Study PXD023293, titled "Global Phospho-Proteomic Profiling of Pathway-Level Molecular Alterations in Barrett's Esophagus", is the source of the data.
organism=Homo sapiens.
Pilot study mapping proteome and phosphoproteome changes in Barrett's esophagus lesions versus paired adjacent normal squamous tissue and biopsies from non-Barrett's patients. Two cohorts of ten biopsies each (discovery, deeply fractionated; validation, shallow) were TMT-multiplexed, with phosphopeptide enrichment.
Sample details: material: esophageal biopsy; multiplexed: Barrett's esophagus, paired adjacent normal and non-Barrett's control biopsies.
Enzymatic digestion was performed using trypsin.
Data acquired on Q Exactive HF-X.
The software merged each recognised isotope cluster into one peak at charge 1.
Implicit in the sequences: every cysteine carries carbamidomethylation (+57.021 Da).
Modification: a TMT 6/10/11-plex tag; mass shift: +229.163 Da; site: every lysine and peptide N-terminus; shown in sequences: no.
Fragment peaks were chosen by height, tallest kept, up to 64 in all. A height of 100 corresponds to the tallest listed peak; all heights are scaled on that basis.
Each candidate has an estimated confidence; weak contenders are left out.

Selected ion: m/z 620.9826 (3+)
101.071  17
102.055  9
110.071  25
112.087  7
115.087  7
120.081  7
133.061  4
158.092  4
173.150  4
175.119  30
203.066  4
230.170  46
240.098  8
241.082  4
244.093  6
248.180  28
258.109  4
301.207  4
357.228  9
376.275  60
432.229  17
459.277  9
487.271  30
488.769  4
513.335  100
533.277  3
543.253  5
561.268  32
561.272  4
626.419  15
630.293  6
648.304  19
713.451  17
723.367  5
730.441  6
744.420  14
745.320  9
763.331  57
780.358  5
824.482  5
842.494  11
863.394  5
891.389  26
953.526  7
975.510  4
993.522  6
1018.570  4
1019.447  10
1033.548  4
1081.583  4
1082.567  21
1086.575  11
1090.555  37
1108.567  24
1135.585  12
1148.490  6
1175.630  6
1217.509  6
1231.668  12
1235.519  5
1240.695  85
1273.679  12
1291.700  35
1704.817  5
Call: SDESDQQESLHK (99%)
Modified residues: only the fixed ones
Formula: C71[13C]8H127N19[15N]2O30
Precursor error: -0.4 ppm
Explained intensity: 52%
Bond coverage: 10 of 11
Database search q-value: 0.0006
Taxon: Homo sapiens
Neutral mass: 1859.926 Da
Identified fragments: 101.07 is imm. Q; 102.06 is imm. E; 110.07 is imm. H; 203.07 is SD internal; 230.17 is intact tag; 240.10 is QE-H2O internal; 244.09 is DQ internal; 258.11 is QE internal; 357.23 is y4^2; 376.28 is y1; 432.23 is b2; 513.34 is y2; 533.28 is a3; 561.27 is b3; 626.42 is y3; 630.29 is b4-H2O; 648.30 is b4; 713.45 is y4; 745.32 is b5-H2O; 763.33 is b5; 824.48 is y5-H2O; 842.49 is y5; 863.39 is a6; 891.39 is b6; 953.53 is y6-NH3; 1019.45 is b7; 1081.58 is y7-NH3; 1148.49 is b8; 1217.51 is b9-H2O; 1235.52 is b9